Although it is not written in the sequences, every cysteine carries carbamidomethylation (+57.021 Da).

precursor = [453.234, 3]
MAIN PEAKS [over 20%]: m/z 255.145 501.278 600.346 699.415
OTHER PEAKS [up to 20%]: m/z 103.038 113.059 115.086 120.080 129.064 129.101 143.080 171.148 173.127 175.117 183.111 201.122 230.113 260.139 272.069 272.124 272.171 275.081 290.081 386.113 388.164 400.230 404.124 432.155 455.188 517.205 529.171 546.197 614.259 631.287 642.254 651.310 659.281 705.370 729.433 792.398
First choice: AAECNIVVTQPR
Confidence in the match: high, 99%
PTMs: only the fixed ones
Chemical formula: C56H96N18O19S
Monoisotopic mass: 1356.6820 Da
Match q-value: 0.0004
Precursor neutral mass: 1356.680 Da
Fragment matches: y1 +R = 175.117, y2 +P = 272.171, y3 +Q = 400.230, y4 +T = 501.278, y5 +V = 600.346, y6 +V = 699.415, b2 +AA = 143.080, b3 +E = 272.124, b4 +C = 432.155, b5 +N = 546.197, b6 +I = 659.281, y2-NH3 = 255.145, b5-NH3 = 529.171, b6-NH3 = 642.254, a2 = 115.086, a6 = 631.287, internal VT-CO = 173.127, internal VT-H2O = 183.111, internal VT = 201.122, internal TQ = 230.113, internal EC-H2O = 272.069, internal CN = 275.081, internal EC = 290.081, internal ECN-H2O = 386.113, internal CNI = 388.164, internal ECN = 404.124, internal ECNI = 517.205

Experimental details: Species in the dataset: Homo sapiens and Mus musculus. Sample conditions: strain: C2 myotubes; material: myotube lysate pull-down eluate (gel band). The protein sample was treated with trypsin for digestion. The instrument used was Q Exactive. These are deconvoluted peaks, so an ion of higher charge, the precursor included, can appear at its 1+ m/z.